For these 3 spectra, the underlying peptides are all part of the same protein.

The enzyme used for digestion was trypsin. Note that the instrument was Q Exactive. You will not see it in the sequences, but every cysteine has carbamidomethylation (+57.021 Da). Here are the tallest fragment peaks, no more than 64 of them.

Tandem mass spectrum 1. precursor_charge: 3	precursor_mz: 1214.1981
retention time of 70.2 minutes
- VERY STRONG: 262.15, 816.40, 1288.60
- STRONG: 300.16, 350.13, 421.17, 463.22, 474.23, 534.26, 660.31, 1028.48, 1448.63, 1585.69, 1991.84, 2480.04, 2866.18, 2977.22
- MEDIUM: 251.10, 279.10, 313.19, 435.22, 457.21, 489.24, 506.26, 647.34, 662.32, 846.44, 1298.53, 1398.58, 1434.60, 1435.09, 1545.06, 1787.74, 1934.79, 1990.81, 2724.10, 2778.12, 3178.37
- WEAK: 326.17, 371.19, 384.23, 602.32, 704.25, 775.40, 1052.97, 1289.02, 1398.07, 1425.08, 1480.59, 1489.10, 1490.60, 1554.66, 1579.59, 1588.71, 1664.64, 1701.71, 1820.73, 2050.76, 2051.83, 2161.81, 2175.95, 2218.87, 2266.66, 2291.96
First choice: AIDYALQAAEDGCSALGFSDHCPYPDGVWPDSR
Assignment confidence: almost certain
Runners-up: n/a
Explained peaks:
y(2)	262.15
y(4)	474.23
y(5)	660.31
y(7)	816.40
y(9)	1028.48
y(11)	1288.60
y(12)	1448.63
y(13)	1585.69
y(15)	1787.74
y(17)	1991.84
y(18)++	1052.97
y(19)	2175.95
y(22)	2480.04
y(24)	2724.10
y(25)++	1398.07
y(26)	2866.18
y(29)	3178.37
b(3)	300.16
b(4)	463.22
b(5)	534.26
b(6)	647.34
b(7)	775.40
b(8)	846.44
y(4)-NH3	457.21
y(6)-H2O++	371.19
y(25)-NH3	2778.12
y(26)-NH3++	1425.08
y(27)-NH3	2977.22
y(27)-NH3++	1489.10
b(24)-NH3++	1298.53
a(4)	435.22
a(5)	506.26
int. DY	279.10
int. ALQ	313.19
int. DYA	350.13
int. ALQA	384.23
y(25)++ isotope	1398.58

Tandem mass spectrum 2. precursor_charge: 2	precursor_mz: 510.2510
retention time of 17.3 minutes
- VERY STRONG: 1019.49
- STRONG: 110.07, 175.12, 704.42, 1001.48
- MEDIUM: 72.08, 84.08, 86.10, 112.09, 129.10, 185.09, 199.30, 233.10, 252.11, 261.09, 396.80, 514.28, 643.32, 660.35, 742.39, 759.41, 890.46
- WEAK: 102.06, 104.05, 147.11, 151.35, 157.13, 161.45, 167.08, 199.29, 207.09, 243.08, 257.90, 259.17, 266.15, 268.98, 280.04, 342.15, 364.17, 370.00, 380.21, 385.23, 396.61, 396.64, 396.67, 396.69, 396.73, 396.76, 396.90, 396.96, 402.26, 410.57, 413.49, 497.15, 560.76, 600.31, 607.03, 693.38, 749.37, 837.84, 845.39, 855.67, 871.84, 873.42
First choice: EMVEEARR
Assignment confidence: almost certain
Runners-up: n/a
Explained peaks:
y(1)	175.12
y(3)	402.26
y(4)++	266.15
y(5)	660.35
y(6)	759.41
y(6)++	380.21
y(7)	890.46
b(2)	261.09
b(7)	845.39
y(3)-NH3	385.23
y(4)-NH3	514.28
y(5)-NH3	643.32
y(6)-NH3	742.39
b(2)-H2O	243.08
b(3)-H2O	342.15
a(1)	102.06
a(2)	233.10
p	1019.49
Imm-V	72.08
Imm-M	104.05
Imm-R-NH3	112.09

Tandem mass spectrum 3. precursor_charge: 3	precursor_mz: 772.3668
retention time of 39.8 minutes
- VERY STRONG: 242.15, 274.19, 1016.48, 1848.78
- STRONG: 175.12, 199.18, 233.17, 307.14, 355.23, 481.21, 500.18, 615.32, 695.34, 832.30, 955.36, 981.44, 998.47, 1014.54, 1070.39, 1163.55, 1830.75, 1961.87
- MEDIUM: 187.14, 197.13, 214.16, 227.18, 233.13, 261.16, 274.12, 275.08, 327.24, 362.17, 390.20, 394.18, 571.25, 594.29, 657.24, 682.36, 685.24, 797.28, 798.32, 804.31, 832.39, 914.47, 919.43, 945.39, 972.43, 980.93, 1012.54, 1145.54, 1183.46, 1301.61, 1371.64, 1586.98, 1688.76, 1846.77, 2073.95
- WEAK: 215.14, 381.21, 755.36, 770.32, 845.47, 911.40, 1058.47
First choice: GAIIICNSDAHFPSHTISSCK
Assignment confidence: almost certain
Runners-up: n/a
Explained peaks:
y(2)	307.14
y(3)	394.18
y(4)	481.21
y(5)	594.29
y(6)	695.34
y(7)	832.39
y(8)	919.43
y(9)	1016.48
y(10)	1163.55
y(12)	1371.64
y(17)++	980.93
y(18)	2073.95
b(3)	242.15
b(4)	355.23
y(10)-H2O	1145.54
y(16)-NH3	1830.75
y(17)-NH3++	972.43
a(3)	214.16
a(4)	327.24
int. TI-CO	187.14
int. TI-H2O	197.13
int. II-CO	199.18
int. TI	215.14
int. II	227.18
int. IC	274.12
int. CN	275.08

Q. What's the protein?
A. Histidinol-phosphatase (FUT82_11690, A0A0B7GW58, Treponema phagedenis).

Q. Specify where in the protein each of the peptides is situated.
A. AIDYALQAAEDGCSALGFSDHCPYPDGVWPDSR (19-51), EMVEEARR (62-69), GAIIICNSDAHFPSHTISSCK (218-238).

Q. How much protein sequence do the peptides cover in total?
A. 24% coverage, from 62 of 263 residues.